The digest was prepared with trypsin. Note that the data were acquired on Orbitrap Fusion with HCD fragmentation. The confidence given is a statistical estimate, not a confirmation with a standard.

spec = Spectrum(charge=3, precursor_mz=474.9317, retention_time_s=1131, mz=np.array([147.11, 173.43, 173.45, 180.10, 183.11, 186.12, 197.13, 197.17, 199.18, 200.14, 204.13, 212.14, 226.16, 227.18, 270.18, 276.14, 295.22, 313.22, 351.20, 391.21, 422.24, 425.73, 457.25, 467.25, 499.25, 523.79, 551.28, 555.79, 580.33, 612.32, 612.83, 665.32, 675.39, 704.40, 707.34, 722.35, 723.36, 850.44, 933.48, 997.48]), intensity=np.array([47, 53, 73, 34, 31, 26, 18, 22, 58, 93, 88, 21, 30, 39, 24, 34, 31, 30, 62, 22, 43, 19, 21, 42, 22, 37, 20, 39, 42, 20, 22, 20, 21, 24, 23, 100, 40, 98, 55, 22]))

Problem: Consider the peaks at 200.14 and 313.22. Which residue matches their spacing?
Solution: The two peaks differ by 113.08; this matches leucine or isoleucine (L/I), residue mass 113.08.

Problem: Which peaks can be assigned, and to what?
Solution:
147.11 → y1 +K
204.13 → y2 +G
351.20 → y3 +F
422.24 → y4 +A
551.28 → y5 +E
665.32 → y6 +N
722.35 → y7 +G
850.44 → y8 +K
425.73 → y8++
997.48 → y9 +M(ox)
555.79 → y10++ +L
612.32 → y11++ +I
200.14 → b2 +AK
313.22 → b3 +I
186.12 → y2-H2O
933.48 → y9-CH4SO
580.33 → y11-CH4SO++
183.11 → b2-NH3
295.22 → b3-H2O
199.18 → internal IL-CO
227.18 → internal IL
276.14 → internal M(ox)K

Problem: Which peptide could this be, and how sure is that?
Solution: AKILM(ox)KGNEAFGK, very strong, 99%

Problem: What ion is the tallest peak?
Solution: m/z 722.35 = y7; the last 7 residues (GNEAFGK), charge 1+.

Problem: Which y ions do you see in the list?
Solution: y1, y2, y3, y4, y5, y6, y7, y8, y9, y10 and y11.

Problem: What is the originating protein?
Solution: Ferredoxin/flavodoxin oxidoreductase,alpha subunit (CD630_01160, Q18CK8), residues 2 to 14.

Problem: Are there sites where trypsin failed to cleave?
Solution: Yes: after K2 and K6 (2 in all).